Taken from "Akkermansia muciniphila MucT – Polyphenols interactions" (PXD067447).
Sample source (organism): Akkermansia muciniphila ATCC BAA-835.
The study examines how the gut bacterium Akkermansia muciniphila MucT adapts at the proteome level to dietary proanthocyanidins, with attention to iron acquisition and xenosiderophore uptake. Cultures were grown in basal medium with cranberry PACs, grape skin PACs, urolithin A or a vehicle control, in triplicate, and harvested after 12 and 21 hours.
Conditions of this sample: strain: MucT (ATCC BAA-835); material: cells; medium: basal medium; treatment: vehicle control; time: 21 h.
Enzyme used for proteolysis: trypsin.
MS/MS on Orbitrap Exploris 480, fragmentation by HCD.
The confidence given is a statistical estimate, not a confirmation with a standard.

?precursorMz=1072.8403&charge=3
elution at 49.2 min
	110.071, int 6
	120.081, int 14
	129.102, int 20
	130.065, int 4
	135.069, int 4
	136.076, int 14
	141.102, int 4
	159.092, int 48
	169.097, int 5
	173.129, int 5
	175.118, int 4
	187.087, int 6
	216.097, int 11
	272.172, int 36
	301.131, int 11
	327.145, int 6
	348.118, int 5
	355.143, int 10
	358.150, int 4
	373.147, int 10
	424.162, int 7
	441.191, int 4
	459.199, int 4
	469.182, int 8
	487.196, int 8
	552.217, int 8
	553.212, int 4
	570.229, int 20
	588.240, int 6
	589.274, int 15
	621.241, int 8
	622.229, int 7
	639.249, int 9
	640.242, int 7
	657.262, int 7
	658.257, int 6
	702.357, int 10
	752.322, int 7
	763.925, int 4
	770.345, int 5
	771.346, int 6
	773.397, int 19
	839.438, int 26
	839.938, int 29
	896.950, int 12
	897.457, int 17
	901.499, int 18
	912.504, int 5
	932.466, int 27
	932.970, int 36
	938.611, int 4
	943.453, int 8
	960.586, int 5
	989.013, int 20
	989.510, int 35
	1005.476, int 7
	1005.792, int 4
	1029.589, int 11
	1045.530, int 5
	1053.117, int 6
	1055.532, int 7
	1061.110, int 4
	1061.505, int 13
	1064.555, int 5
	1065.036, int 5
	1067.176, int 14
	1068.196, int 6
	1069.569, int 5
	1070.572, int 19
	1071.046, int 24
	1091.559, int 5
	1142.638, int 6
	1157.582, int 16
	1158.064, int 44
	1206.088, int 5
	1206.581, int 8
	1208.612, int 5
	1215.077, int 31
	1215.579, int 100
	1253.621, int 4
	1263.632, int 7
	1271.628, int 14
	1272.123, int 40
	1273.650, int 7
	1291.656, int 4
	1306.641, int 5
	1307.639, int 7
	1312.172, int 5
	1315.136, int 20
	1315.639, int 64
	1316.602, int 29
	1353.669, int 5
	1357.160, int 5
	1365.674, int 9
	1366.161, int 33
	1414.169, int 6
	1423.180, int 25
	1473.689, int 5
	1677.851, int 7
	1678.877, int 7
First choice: EGWNTSIDC(+71.04)YLADGGYEELKKALGMEPR
How sure: moderate, 75%
Alternative assignments: none of these (very low, 25%)
Peak assignments: Imm-Y (136.076) | Imm-W (159.092) | y1 (175.118) | y2 (272.172) | b3-H2O (355.143) | int(GWN) (358.150) | b3 (373.147) | a4 (459.199) | b4-H2O (469.182) | b4 (487.196) | b5-H2O (570.229) | b5 (588.240) | y5 (589.274) | b6-H2O (657.262) | b6-NH3 (658.257) | y6 (702.357) | b7-H2O (770.345) | b7-NH3 (771.346) | y7 (773.397) | y15^2+ (839.438) | y15^2+ isotope (839.938) | y16^2+ (896.950) | y16^2+ isotope (897.457) | y8 (901.499) | y17^2+ (932.466) | y17^2+ isotope (932.970) | y18^2+ (989.013) | y18^2+ isotope (989.510) | y9 (1029.589) | p-NH3^3+ (1067.176) | y20^2+ (1157.582) | y21-H2O^2+ (1206.088) | y21-NH3^2+ (1206.581) | y21^2+ (1215.077) | y22^2+ (1271.628) | y22^2+ isotope (1272.123) | y23-NH3^2+ (1306.641) | y23^2+ (1315.136) | y24-NH3^2+ (1357.160) | y24^2+ (1365.674) | y25-NH3^2+ (1414.169) | y15 (1677.851)